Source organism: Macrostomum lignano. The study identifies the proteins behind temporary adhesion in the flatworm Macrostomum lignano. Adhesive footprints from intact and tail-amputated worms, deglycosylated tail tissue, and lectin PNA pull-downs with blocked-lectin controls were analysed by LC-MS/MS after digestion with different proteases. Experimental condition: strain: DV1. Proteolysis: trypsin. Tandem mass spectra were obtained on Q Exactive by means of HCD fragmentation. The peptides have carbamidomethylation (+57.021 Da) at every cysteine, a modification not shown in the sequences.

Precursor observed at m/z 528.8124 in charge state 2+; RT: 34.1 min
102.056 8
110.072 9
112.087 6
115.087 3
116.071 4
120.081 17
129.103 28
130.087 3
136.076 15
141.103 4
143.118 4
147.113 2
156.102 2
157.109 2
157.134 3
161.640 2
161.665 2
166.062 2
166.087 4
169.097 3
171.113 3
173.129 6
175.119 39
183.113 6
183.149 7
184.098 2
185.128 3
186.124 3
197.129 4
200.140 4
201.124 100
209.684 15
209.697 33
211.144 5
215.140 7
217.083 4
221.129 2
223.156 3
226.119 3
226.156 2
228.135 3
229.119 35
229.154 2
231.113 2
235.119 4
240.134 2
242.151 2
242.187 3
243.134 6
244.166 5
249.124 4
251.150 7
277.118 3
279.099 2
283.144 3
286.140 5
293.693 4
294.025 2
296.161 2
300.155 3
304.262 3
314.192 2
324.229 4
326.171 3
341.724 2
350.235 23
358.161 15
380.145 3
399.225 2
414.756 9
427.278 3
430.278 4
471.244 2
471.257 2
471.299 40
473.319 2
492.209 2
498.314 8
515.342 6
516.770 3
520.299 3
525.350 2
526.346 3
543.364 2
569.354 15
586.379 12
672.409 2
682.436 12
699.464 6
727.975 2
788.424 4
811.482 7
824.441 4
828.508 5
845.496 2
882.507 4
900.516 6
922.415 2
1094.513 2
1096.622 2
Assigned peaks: y1 175.119, y4 515.342, y5 586.379, y5++ 293.693, y6 699.464, y6++ 350.235, y7 828.508, y7++ 414.756, y8++ 471.299, b2 229.119, b3 358.161, b4 471.244, b8 882.507, y1-H2O 157.109, y2-NH3 314.192, y3-NH3 427.278, y4-NH3 498.314, y5-NH3 569.354, y6-NH3 682.436, y6-NH3++ 341.724, y7-NH3 811.482, a2 201.124, precursor-NH3++ 520.299, internal LA-CO 157.134, internal LA 185.128, internal LE-CO 215.140, internal LE 243.134, imm E 102.056, imm R-NH3 112.087
Possible peptides:
#1 DLELAALRR (99%)
PTMs: none | Formula: C45H81N15O14 | Calculated mass: 1055.6087 Da | Error: +1.4 ppm | Share of listed intensity explained: 55% | Bond coverage: 6 of 8 | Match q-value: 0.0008 | Precursor neutral mass: 1055.610 Da | Residues whose order the peaks leave open: A6-R8